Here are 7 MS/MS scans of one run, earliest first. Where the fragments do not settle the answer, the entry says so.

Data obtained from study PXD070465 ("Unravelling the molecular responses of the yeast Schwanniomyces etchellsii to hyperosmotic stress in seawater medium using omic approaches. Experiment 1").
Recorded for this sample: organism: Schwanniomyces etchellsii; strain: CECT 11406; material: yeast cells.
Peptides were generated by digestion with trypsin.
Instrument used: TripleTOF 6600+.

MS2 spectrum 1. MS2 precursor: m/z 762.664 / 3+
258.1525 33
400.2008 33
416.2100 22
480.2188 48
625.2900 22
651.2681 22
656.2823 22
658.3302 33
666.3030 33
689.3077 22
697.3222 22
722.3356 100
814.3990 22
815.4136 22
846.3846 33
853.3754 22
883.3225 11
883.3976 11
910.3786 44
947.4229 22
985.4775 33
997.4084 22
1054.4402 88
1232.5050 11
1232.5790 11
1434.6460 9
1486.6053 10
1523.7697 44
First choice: YVHVSEVGNC(+57.02)SGSGMGGQSAM(+15.99)R [highly likely]
Labelled peaks: b3 (400.2008); y4 (480.2188); y13++ (651.2681); y7-CH4SO (658.3302); b6-H2O (697.3222); y7 (722.3356); b7 (814.3990); y9-CH4SO (846.3846); y8 (853.3754); y9 (910.3786); b9 (985.4775); y10 (997.4084); y11 (1054.4402)

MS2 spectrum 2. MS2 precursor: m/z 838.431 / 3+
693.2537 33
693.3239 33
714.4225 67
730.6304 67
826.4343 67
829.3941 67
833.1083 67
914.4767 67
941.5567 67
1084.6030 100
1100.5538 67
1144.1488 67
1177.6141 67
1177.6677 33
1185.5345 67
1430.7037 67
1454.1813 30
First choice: VTIANAHDELIHDAVLDYYGKR [about even]
Labelled peaks: y7 (914.4767); y19++ (1100.5538); b11 (1177.6141)

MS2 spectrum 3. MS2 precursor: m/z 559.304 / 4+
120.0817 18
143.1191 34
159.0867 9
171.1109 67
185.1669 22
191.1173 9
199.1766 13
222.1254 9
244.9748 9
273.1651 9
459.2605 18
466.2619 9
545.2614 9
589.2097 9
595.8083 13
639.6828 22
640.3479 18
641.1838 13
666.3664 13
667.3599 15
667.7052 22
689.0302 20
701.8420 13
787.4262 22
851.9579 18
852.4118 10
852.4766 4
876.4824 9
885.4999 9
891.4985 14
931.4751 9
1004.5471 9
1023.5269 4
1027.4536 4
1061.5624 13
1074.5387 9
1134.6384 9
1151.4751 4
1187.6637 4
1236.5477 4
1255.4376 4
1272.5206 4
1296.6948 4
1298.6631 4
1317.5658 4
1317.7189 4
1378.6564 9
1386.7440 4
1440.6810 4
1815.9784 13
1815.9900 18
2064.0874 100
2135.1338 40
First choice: VAFTIEQIRDLM(+15.99)DKVANVR [highly likely]
Labelled peaks: immonium F (120.0817); a2 (143.1191); b2 (171.1109); y4 (459.2605); y16+++ (639.6828); y13++ (787.4262); y14++ (851.9579); y8-NH3 (931.4751); y17-H2O++ (1023.5269); y9 (1061.5624); y15 (1815.9784); y17 (2064.0874); y18 (2135.1338)

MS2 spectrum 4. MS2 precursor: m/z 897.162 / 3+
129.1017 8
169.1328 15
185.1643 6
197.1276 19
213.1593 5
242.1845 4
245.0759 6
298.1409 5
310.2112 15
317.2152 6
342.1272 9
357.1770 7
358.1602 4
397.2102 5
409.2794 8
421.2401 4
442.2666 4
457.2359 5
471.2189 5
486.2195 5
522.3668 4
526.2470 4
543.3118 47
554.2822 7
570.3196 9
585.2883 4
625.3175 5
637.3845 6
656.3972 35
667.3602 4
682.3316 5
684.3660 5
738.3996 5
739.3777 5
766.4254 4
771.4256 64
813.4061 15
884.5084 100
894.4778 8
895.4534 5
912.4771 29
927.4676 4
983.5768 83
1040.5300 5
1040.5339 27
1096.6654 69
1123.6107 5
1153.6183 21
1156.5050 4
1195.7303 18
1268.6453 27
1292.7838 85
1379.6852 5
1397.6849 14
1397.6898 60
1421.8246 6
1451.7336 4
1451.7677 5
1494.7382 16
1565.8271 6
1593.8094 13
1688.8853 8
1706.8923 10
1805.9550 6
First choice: LKEAGANEVQIDEPVLVLDLPEAVK [almost certain]
Labelled peaks: y1-H2O (129.1017); int. PV-CO (169.1328); int. VL-CO (185.1643); int. PV (197.1276); int. VL (213.1593); b2 (242.1845); int. DE (245.0759); int. PEA (298.1409); int. PVL (310.2112); y3 (317.2152); int. DEP (342.1272); int. EVQ (357.1770); int. IDE (358.1602); int. PEAV (397.2102); int. PVLV (409.2794); b4 (442.2666); int. NEVQ (471.2189); int. QIDE (486.2195); int. PVLVL (522.3668); y5 (543.3118); b6 (570.3196); y6 (656.3972); b7 (684.3660); y7 (771.4256); b8 (813.4061); y8 (884.5084); b9-NH3 (895.4534); b9 (912.4771); y9 (983.5768); b10 (1040.5339); y10 (1096.6654); b11 (1153.6183); y11 (1195.7303); b12 (1268.6453); y12 (1292.7838); b13-H2O (1379.6852); b13 (1397.6898); y13 (1421.8246); b14 (1494.7382); b15 (1593.8094); b16-H2O (1688.8853); b16 (1706.8923); b17 (1805.9550)

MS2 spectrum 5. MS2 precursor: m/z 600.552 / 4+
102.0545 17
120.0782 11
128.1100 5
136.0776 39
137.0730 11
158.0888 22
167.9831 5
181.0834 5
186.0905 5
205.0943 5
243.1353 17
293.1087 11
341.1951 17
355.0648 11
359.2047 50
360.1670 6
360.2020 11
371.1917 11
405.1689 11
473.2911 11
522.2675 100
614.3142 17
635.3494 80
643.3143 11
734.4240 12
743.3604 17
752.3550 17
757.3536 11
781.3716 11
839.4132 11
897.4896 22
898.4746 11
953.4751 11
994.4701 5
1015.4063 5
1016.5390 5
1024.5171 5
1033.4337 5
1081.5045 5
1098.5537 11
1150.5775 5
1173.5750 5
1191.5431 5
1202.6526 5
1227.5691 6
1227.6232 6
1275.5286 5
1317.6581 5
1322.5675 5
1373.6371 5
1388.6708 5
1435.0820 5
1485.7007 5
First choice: NADNVDKVLEQFEYVLYPSR [highly likely]
Labelled peaks: immonium E (102.0545); immonium F (120.0782); immonium Y (136.0776); b2 (186.0905); int. LE (243.1353); y3-H2O (341.1951); y3 (359.2047); int. LEQ (371.1917); y4 (522.2675); y5 (635.3494); y6 (734.4240); b13-NH3++ (743.3604); b7 (757.3536); y7 (897.4896); b10-NH3 (1081.5045); b10 (1098.5537); y9 (1173.5750); b13-NH3 (1485.7007)

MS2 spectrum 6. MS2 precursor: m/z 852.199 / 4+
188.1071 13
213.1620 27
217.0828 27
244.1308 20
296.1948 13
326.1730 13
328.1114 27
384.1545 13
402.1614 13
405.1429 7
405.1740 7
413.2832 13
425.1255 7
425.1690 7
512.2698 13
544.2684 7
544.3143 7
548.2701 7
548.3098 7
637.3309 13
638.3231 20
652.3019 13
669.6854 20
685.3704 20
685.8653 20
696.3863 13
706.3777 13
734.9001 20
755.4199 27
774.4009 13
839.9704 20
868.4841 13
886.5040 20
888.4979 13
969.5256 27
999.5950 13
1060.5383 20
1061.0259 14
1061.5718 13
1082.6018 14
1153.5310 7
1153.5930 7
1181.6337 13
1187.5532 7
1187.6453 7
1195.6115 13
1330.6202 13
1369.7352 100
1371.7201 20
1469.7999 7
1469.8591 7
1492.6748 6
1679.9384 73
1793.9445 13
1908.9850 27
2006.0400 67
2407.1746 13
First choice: VLLSIC(+57.02)SLLTDANPDDPLVPEIAHIYKQDR [highly likely]
Labelled peaks: b2 (213.1620); int. TD (217.0828); int. DPL (326.1730); int. TDAN (402.1614); b4 (413.2832); int. PDDP (425.1690); y11++ (685.3704); y12++ (734.9001); b7-H2O (755.4199); y14++ (839.9704); b8-H2O (868.4841); b8 (886.5040); b9 (999.5950); y18++ (1060.5383); y20++ (1153.5930); y11 (1369.7352); y15 (1793.9445); y16 (1908.9850); y17 (2006.0400); y21 (2407.1746)

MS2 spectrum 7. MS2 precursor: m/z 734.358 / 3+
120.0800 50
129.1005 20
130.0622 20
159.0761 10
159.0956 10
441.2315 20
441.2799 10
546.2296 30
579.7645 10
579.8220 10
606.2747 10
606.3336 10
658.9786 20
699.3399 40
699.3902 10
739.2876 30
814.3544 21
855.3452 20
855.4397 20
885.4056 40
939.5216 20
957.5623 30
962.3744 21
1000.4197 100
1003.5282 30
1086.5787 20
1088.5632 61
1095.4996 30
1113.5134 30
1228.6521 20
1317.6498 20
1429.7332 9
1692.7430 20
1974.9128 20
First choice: KLLPWFDGMLDADEEFFK [highly likely]
Labelled peaks: immonium F (120.0800); y5 (699.3399); y6 (814.3544); y7 (885.4056); b8-H2O (939.5216); y8 (1000.4197); b9 (1088.5632); y9-H2O (1095.4996); y9 (1113.5134)